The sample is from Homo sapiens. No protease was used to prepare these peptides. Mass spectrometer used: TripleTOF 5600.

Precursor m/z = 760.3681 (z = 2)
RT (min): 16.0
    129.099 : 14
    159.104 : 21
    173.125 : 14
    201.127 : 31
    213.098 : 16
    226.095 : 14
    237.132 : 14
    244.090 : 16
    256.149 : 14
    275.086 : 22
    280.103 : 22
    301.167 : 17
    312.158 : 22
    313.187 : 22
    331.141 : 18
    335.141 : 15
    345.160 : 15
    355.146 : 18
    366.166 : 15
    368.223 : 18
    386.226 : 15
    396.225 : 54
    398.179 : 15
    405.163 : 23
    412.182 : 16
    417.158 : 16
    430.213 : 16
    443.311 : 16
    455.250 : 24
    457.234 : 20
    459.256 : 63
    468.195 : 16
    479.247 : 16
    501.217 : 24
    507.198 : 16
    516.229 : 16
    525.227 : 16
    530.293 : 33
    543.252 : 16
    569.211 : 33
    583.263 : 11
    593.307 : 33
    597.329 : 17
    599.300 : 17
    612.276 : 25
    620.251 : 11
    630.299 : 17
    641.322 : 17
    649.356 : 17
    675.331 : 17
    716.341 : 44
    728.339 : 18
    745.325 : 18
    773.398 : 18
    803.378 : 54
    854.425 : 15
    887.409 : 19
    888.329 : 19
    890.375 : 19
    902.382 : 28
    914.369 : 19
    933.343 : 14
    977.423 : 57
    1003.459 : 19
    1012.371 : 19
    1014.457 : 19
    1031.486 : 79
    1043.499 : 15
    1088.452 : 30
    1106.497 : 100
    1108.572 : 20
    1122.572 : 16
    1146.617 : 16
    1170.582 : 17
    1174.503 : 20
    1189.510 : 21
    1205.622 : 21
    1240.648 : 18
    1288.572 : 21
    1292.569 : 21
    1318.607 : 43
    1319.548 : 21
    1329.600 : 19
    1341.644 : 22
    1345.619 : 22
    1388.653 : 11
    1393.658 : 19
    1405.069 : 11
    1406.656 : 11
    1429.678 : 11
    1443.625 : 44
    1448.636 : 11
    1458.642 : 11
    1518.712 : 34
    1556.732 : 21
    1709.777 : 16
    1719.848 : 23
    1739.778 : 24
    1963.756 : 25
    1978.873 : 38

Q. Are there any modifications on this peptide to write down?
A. None to report.

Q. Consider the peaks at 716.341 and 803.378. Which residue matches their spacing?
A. With a residue mass of 87.032, serine (S) matches the gap of 87.037.

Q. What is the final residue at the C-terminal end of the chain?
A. G, glycine.

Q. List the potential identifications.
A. GVASVESSSGEAFHVG
Probability correct: 0.90
Alternative assignments: none close

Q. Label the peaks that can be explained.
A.
129.099 → a2
312.158 → y3
396.225 → b5-H2O
530.293 → y5
612.276 → b7-H2O
630.299 → b7
641.322 → y6-H2O
716.341 → y7
803.378 → y8
890.375 → y9
977.423 → y10
1043.499 → b12-H2O
1088.452 → y11-H2O
1106.497 → y11
1292.569 → y13
1345.619 → b14